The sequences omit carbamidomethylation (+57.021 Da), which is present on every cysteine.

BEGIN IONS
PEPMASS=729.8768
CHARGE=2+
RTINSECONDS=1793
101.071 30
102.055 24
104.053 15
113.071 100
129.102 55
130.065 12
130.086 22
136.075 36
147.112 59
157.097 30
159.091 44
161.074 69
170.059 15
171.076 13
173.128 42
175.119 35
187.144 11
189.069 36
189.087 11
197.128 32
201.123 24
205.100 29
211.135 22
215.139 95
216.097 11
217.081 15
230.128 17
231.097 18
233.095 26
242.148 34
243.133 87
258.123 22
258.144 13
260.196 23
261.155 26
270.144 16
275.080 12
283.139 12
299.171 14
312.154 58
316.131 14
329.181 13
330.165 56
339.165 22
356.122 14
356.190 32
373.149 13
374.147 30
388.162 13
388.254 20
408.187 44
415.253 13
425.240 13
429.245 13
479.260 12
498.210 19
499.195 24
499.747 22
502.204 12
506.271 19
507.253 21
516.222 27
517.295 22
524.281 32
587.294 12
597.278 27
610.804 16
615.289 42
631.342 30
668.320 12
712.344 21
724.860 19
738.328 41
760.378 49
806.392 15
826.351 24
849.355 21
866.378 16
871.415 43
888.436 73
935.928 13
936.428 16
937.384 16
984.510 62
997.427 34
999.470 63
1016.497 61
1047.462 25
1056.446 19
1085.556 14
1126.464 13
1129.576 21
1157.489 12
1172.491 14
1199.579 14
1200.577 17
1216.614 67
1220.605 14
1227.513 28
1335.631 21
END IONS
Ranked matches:
* LESLQQENEQLK (very high)
Modifications: none
Elemental formula: C61H103N17O24
Matched intensity: 37%
Backbone bonds with an ion: 10 of 11
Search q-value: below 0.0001
From protein: Dynactin subunit 1 (LOC116291280, A0A6P8HNU3)
Marked peaks:
* 101.071 = immonium Q
* 102.055 = immonium E
* 129.102 = y1-18
* 130.086 = y1-17
* 147.112 = y1
* 215.139 = a2
* 243.133 = b2
* 260.196 = y2
* 312.154 = b3-18
* 329.181 = internal SLQ
* 330.165 = b3
* 388.254 = y3
* 425.240 = b4-18
* 499.747 = y8-18^2
* 517.295 = y4
* 631.342 = y5
* 760.378 = y6
* 871.415 = y7-17
* 888.436 = y7
* 999.470 = y8-17
* 1016.497 = y8
* 1129.576 = y9
* 1199.579 = y10-17
* 1200.577 = y10-17+i
* 1216.614 = y10

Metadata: The sample material stems from Actinia fragacea. The sample: material: nematocysts; extract: SDT buffer protein extract, trypsin digest. Digested with trypsin. The mass spectrometer was Q Exactive HF.